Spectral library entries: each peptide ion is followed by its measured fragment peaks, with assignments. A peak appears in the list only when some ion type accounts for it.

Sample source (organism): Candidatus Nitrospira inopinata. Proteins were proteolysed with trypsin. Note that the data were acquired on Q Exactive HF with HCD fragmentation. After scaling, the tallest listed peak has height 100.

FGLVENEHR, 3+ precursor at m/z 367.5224
mz=84.05; i=3; ann=E-H2O immonium,
mz=86.10; i=27; ann=L/I immonium,
mz=87.06; i=1; ann=N immonium,
mz=102.06; i=3; ann=E immonium,
mz=110.07; i=4; ann=H immonium,
mz=112.09; i=2; ann=R-NH3 immonium,
mz=120.08; i=100; ann=F immonium,
mz=143.12; i=18; ann=internal GL-CO,
mz=158.09; i=1; ann=y1-NH3,
mz=171.11; i=8; ann=internal GL,
mz=175.12; i=15; ann=y1,
mz=177.10; i=4; ann=a2,
mz=185.17; i=6; ann=internal LV-CO,
mz=201.12; i=4; ann=internal VE-CO,
mz=205.10; i=4; ann=b2,
mz=213.16; i=2; ann=internal LV,
mz=229.12; i=3; ann=internal VE,
mz=270.18; i=1; ann=internal GLV,
mz=278.14; i=1; ann=y4++,
mz=312.18; i=11; ann=y2,
mz=318.18; i=1; ann=b3,
mz=333.65; i=4; ann=y5-H2O++,
mz=342.66; i=2; ann=y5++,
mz=392.19; i=6; ann=y6++,
mz=441.22; i=2; ann=y3,
mz=477.25; i=1; ann=y8++,
mz=538.24; i=1; ann=y4-NH3,
mz=555.26; i=12; ann=y4,
mz=666.30; i=4; ann=y5-H2O,
mz=667.28; i=3; ann=y5-NH3,
mz=684.31; i=21; ann=y5,
mz=766.35; i=1; ann=y6-NH3,
mz=783.38; i=12; ann=y6
P(correct): 99%

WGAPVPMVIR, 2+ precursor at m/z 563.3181
mz=86.10; i=15; ann=L/I immonium,
mz=141.10; i=3; ann=internal AP-CO,
mz=159.09; i=49; ann=W immonium,
mz=169.10; i=8; ann=internal AP,
mz=169.13; i=32; ann=internal PV-CO,
mz=175.12; i=16; ann=y1,
mz=197.13; i=16; ann=internal PV,
mz=216.11; i=3; ann=a2,
mz=226.12; i=2; ann=internal GAP,
mz=229.10; i=5; ann=internal PM,
mz=244.11; i=67; ann=b2,
mz=268.17; i=3; ann=internal APV,
mz=271.18; i=2; ann=y2-NH3,
mz=288.20; i=3; ann=y2,
mz=308.19; i=20; ann=y5++,
mz=315.15; i=23; ann=b3,
mz=328.17; i=7; ann=internal VPM,
mz=387.27; i=4; ann=y3,
mz=406.25; i=2; ann=y7++,
mz=441.25; i=3; ann=internal PMVI,
mz=518.31; i=3; ann=y4,
mz=524.29; i=2; ann=internal PVPMV,
mz=598.34; i=8; ann=y5-NH3,
mz=615.37; i=79; ann=y5,
mz=714.43; i=8; ann=y6,
mz=794.46; i=3; ann=y7-NH3,
mz=811.49; i=100; ann=y7,
mz=882.52; i=12; ann=y8,
mz=939.55; i=33; ann=y9
P(correct): 99%